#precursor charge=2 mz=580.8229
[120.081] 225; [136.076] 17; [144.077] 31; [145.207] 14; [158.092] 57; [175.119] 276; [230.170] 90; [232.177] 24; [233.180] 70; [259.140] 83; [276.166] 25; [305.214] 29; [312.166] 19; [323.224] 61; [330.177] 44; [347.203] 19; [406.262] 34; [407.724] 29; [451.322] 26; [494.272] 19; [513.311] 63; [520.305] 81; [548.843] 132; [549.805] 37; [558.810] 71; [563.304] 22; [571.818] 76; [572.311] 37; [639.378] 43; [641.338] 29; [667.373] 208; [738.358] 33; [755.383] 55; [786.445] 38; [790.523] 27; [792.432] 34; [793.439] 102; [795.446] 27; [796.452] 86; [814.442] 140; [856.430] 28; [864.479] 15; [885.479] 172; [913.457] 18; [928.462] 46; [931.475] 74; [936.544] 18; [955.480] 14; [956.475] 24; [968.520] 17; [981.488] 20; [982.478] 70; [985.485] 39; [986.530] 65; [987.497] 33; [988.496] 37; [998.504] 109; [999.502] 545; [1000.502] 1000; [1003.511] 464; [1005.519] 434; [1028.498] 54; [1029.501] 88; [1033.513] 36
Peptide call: (tmtpro)-TNFFATR, firm, 99%
Chemical formula: C47[13C]7H82N12[15N]2O14; Precursor mass error: +0.2 ppm; Intensity explained: 31%; Backbone bonds with an ion: 6 of 6; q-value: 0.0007; Order not fixed by the main ion series: none
Annotation: y1 175.119, y2 276.166, y3 347.203, y4 494.272, y5 641.338, y6 755.383, b1 406.262, b2 520.305, b3 667.373, b4 814.442, b5 885.479, b6 986.530, y1-NH3 158.092, y2-NH3 259.140, y3-NH3 330.177, y5-H2O^2 312.166, y6-NH3 738.358, b6-H2O 968.520, a3 639.378, a4 786.445, p-H2O^2 571.818, p-NH3^2 572.311, imm(F) 120.081, cleaved tag 305.214

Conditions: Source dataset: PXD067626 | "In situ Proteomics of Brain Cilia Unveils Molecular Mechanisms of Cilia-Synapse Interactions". Biological source: Mus musculus. Conditions of this sample: extract: streptavidin-enriched biotinylated proteins; fraction: fraction 11. Enzyme: trypsin. The fragments were produced by HCD.